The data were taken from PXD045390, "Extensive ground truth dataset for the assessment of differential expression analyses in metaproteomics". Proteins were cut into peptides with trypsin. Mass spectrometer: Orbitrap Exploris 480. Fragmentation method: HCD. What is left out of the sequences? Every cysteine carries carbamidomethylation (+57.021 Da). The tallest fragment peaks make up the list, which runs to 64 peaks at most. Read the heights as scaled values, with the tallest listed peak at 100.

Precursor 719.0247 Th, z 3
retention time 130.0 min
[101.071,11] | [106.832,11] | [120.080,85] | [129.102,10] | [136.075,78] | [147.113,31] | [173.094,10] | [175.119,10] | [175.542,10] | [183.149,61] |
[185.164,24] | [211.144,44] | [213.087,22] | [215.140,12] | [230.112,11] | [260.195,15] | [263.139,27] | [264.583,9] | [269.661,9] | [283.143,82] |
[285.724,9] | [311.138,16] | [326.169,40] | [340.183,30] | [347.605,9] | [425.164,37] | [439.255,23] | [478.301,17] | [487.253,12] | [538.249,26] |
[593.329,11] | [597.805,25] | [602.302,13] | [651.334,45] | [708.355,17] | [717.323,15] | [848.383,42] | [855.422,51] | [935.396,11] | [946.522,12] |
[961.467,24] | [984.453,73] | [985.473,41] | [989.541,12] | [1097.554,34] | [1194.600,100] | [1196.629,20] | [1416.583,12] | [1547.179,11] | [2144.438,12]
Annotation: Imm-F 120.080, y1-H2O 129.102, Imm-Y 136.075, y1 147.113, internal LP-CO 183.149, internal LP 211.144, internal PD 213.087, y2 260.195, a2 283.143, b2 311.138, internal PDL 326.169, internal PDPD 425.164, internal PDLL 439.255, y4 478.301, internal PLEF 487.253, internal PDPDL 538.249, y5 593.329, y10(2+) 597.805, internal PDPDLL 651.334, y6 708.355, b7 848.383, y7 855.422, b8 961.467, y8 984.453, y9 1097.554, y10 1194.600
Putative peptide: YFPDPDLLPLEFDDAFIK
Estimated confidence: 0.99
Close rivals: n/a
Formula: C105H147N19O30
Precursor error: -1.8 ppm
Observed mass: 2154.052 Da